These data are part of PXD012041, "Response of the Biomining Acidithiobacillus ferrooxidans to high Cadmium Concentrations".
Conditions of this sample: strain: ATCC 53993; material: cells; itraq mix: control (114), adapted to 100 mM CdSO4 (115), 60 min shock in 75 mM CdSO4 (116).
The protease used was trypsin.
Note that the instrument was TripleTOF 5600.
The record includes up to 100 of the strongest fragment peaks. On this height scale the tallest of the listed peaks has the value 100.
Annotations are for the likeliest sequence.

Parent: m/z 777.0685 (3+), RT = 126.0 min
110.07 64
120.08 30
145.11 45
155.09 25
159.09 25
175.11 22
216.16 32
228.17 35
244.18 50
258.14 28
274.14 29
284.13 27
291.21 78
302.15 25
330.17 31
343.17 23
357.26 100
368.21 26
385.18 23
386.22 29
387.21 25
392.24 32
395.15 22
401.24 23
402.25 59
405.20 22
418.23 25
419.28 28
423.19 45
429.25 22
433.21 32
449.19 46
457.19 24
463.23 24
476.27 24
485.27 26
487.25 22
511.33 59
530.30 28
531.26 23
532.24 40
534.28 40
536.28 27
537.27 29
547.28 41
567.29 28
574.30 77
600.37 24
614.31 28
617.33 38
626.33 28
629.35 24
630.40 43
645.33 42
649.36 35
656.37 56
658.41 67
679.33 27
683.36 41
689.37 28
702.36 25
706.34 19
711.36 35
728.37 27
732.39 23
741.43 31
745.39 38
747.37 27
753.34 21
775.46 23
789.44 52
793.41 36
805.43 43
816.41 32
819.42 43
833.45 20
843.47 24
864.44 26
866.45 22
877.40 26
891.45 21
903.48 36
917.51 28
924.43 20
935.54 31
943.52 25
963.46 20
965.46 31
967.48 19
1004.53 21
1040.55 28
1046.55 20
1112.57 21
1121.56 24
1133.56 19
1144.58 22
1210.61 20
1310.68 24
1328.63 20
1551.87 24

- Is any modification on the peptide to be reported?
  Yes - an iTRAQ 4-plex tag on the N-terminus, oxidation on M6 and an iTRAQ 4-plex tag on K19.

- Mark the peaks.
    291.21 y1 +K[+144.1021]
  419.28 y2 +Q
  793.41 y5 +DMQ
  864.44 y6 +A
  1112.57 y8 +FT
  706.34 y12^2
  244.18 b1 +[+144.1021]-V
  357.26 b2 +I
  511.33 b4 +PG
  658.41 b5 +F
  805.43 b6 +M[+15.9949]
  402.25 y2-NH3
  530.30 y3-NH3
  302.15 int(PGF)
  449.19 int(PGFM[+15.9949])
  120.08 immonium F

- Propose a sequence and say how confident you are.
  [+144.1021]-VIPGFM[+15.9949]IQGGGFTADMQQK[+144.1021]
Probability correct: 85%
Also possible: [+144.1021]-VIPGFMIQGGGFTADM[+15.9949]QQK[+144.1021], probability 15%

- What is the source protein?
  Peptidyl-prolyl cis-trans isomerase (DN052_15835, A0A2W1K048), residues 48 to 66; it is shared, with other genes numbering 1.

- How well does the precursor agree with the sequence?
  The deviation from the calculated m/z of 777.0689 is -0.6 ppm.

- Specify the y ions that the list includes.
  y1, y2, y5, y6, y8 and y12.